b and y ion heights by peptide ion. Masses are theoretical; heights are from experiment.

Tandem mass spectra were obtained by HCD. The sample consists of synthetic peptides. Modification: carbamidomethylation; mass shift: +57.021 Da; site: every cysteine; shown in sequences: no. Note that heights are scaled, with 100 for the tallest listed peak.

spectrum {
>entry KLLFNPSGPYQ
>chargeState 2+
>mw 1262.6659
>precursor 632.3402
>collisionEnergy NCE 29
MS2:
(147.076, 100) [y1] (242.186, 4) [b2] (310.140, 16) [y2] (355.270, 11) [b3] (407.193, 30) [y3]
(429.248, 2) [b8^2] (464.214, 26) [y4] (477.774, 10) [b9^2] (502.339, 21) [b4] (551.246, 5) [y5]
(559.306, 2) [b10^2] (616.382, 19) [b5] (648.299, 67) [y6] (713.434, 2) [b6] (762.342, 14) [y7]
(800.466, 14) [b7] (857.488, 42) [b8] (909.410, 3) [y8] (954.541, 4) [b9] (1022.494, 2) [y9]
(1117.604, 44) [b10]
}

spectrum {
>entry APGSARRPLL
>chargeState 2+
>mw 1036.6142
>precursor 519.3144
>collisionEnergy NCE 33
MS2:
(132.102, 100) [y1] (169.097, 31) [b2] (226.119, 9) [b3] (245.186, 6) [y2] (342.239, 23) [y3]
(348.699, 54) [b7^2] (363.243, 7) [y6^2] (435.269, 10) [y8^2] (453.767, 71) [b9^2] (483.796, 82) [y9^2]
(498.340, 9) [y4] (696.390, 20) [b7] (869.532, 15) [y8]
}

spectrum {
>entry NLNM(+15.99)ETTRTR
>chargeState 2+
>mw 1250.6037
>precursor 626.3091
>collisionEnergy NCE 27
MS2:
(175.119, 95) [y1] (228.134, 100) [b2] (276.167, 25) [y2] (342.177, 24) [b3] (382.206, 24) [y6^2]
(512.746, 71) [y8^2] (634.363, 65) [y5] (763.406, 23) [y6] (976.452, 24) [b8] (1077.499, 38) [b9]
}

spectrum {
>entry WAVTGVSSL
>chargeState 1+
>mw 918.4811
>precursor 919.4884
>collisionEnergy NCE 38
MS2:
(132.102, 5) [y1] (219.134, 13) [y2] (258.124, 100) [b2] (306.166, 8) [y3] (357.192, 15) [b3]
(458.240, 3) [b4] (515.261, 26) [b5] (563.304, 1) [y6] (614.330, 6) [b6]
}

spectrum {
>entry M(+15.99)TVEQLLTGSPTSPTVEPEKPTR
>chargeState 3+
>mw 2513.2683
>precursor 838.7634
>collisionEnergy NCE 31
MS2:
(175.119, 8) [y1] (249.090, 80) [b2] (276.167, 2) [y2] (348.159, 49) [b3] (364.208, 12) [y6^2]
(373.219, 37) [y3] (428.730, 3) [y7^2] (477.201, 23) [b4] (478.264, 4) [y8^2] (501.314, 29) [y4]
(528.788, 2) [y9^2] (577.314, 51) [y10^2] (605.260, 20) [b5] (620.830, 27) [y11^2] (630.357, 4) [y5]
(671.354, 4) [y12^2] (718.344, 27) [b6] (719.880, 95) [y13^2] (727.410, 100) [y6] (763.396, 18) [y14^2]
(791.907, 43) [y15^2] (831.428, 7) [b7] (842.431, 62) [y16^2] (856.452, 46) [y7] (898.973, 43) [y17^2]
(932.476, 5) [b8] (955.515, 34) [y18^2] (955.521, 34) [y8] (1019.544, 10) [y19^2] (1056.568, 15) [y9]
(1076.529, 5) [b10] (1084.066, 15) [y20^2] (1133.600, 6) [y21^2] (1153.621, 98) [y10] (1240.653, 21) [y11]
(1341.701, 10) [y12] (1438.754, 40) [y13] (1525.786, 4) [y14] (1582.807, 11) [y15] (1683.855, 7) [y16]
}

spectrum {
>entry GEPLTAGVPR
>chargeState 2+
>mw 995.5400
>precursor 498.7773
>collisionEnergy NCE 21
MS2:
(187.071, 9) [b2] (272.172, 5) [y2] (405.745, 100) [y8^2] (428.262, 5) [y4] (498.256, 89) [b5]
(569.293, 4) [b6] (600.346, 13) [y6] (810.483, 11) [y8]
}

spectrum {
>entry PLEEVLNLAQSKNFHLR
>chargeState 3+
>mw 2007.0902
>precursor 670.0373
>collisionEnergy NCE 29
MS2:
(175.119, 10) [y1] (211.144, 36) [b2] (288.203, 4) [y2] (340.187, 16) [b3] (343.690, 1) [y5^2]
(407.738, 2) [y6^2] (425.262, 6) [y3] (451.254, 4) [y7^2] (469.229, 15) [b4] (515.283, 4) [y8^2]
(550.802, 10) [y9^2] (568.298, 11) [b5] (572.330, 6) [y4] (607.344, 7) [y10^2] (664.365, 33) [y11^2]
(681.382, 6) [b6] (686.373, 16) [y5] (720.907, 35) [y12^2] (770.441, 24) [y13^2] (792.425, 1) [b14^2]
(795.425, 8) [b7] (814.468, 7) [y6] (834.963, 34) [y14^2] (899.484, 100) [y15^2] (901.500, 19) [y7]
(908.509, 3) [b8] (917.497, 1) [b16^2] (956.026, 38) [y16^2] (979.546, 1) [b9] (1029.559, 17) [y8]
(1100.596, 18) [y9] (1194.636, 1) [b11] (1213.680, 5) [y10] (1327.723, 6) [y11] (1440.807, 3) [y12]
}

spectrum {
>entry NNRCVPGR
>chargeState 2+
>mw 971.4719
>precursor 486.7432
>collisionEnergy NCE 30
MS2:
(175.119, 66) [y1] (229.093, 8) [b2] (232.140, 4) [y2] (322.650, 6) [b5^2] (329.193, 100) [y3]
(372.700, 16) [y6^2] (385.194, 22) [b3] (428.262, 25) [y4] (429.722, 14) [y7^2] (545.225, 23) [b4]
(588.292, 48) [y5] (644.293, 95) [b5] (798.368, 44) [b7]
}

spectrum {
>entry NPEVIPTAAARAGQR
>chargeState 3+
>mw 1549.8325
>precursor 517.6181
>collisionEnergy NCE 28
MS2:
(175.119, 2) [y1] (212.103, 9) [b2] (341.146, 7) [b3] (400.728, 1) [y8^2] (440.214, 6) [b4]
(451.252, 2) [y9^2] (499.778, 100) [y10^2] (553.298, 2) [b5] (556.320, 44) [y11^2] (596.328, 1) [b12^2]
(605.854, 44) [y12^2] (670.376, 28) [y13^2] (718.902, 2) [y14^2] (998.549, 1) [y10]
}

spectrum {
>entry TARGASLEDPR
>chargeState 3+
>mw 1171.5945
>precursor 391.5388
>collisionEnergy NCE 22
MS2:
(136.589, 2) [y2^2] (173.092, 4) [b2] (175.119, 4) [y1] (194.103, 1) [y3^2] (272.172, 100) [y2]
(272.646, 3) [b6^2] (329.188, 7) [b7^2] (329.193, 7) [b3] (387.199, 12) [y3] (393.709, 7) [b8^2]
(451.222, 12) [b9^2] (457.252, 12) [b5] (516.241, 30) [y4] (536.281, 2) [y10^2] (544.284, 35) [b6]
(629.325, 3) [y5] (657.368, 21) [b7] (786.410, 2) [b8]
}

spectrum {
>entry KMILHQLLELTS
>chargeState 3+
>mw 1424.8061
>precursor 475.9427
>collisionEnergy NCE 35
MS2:
(104.052, 2) [imm(M)] (106.050, 100) [y1] (207.098, 37) [y2] (260.143, 2) [b2] (312.189, 5) [b5^2]
(373.227, 5) [b3] (376.218, 27) [b6^2] (432.760, 41) [b7^2] (486.311, 6) [b4] (489.302, 36) [b8^2]
(527.301, 1) [y9^2] (553.823, 58) [b9^2] (583.843, 4) [y10^2] (610.365, 7) [b10^2] (623.370, 12) [b5]
(660.889, 1) [b11^2] (751.428, 8) [b6] (864.512, 10) [b7] (977.596, 5) [b8] (1106.639, 12) [b9]
(1219.723, 1) [b10]
}